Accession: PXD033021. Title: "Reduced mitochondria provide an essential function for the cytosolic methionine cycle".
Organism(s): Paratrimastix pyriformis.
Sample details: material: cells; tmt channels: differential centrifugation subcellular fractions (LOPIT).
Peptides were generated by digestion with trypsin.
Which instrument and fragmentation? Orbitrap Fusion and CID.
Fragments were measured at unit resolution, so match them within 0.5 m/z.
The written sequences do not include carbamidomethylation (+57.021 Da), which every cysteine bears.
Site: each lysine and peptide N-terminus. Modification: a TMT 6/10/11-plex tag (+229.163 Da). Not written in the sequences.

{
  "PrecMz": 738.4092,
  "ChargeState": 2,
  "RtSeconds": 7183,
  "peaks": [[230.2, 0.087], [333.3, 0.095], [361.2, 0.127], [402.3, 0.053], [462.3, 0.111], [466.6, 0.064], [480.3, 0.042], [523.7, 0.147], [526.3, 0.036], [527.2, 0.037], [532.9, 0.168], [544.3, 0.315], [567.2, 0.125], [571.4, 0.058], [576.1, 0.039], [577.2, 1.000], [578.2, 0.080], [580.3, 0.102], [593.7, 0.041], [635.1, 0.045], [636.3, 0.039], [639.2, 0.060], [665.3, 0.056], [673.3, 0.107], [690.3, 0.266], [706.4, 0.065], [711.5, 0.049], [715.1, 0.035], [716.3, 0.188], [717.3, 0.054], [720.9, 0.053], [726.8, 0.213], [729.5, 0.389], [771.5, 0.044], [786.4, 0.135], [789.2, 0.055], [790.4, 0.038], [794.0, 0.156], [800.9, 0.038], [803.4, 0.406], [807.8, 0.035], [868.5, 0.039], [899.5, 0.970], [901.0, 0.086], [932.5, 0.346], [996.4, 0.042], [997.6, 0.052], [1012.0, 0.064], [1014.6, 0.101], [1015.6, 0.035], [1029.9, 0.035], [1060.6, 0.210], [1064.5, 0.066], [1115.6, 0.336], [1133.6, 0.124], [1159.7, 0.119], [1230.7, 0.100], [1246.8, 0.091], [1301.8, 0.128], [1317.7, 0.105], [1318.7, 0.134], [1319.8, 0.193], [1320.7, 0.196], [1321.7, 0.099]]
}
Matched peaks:
  544.3 y5
  673.3 y6
  786.4 y7
  899.5 y8
  1014.6 y9
  1115.6 y10
  361.2 b1
  462.3 b2
  577.2 b3
  690.3 b4
  803.4 b5
  932.5 b6
  1060.6 b7
  1159.7 b8
  1230.7 b9
  1301.8 b10
  526.3 y5-18
  527.2 y5-17
  996.4 y9-18
  997.6 y9-17
  333.3 a1
  729.5 precursor-18^2
  578.2 b3+i
  1015.6 y9+i
Suggested sequence: MTDLLEQVAAR
Match confidence: confident, 99%
PTMs: only the fixed ones
Molecular formula: C60[13C]4H111N16[15N]O20S
Theoretical neutral mass: 1474.8017 Da
Mass error: +1.5 ppm
Backbone bonds with an ion: 10 of 10
Neutral mass: 1474.804 Da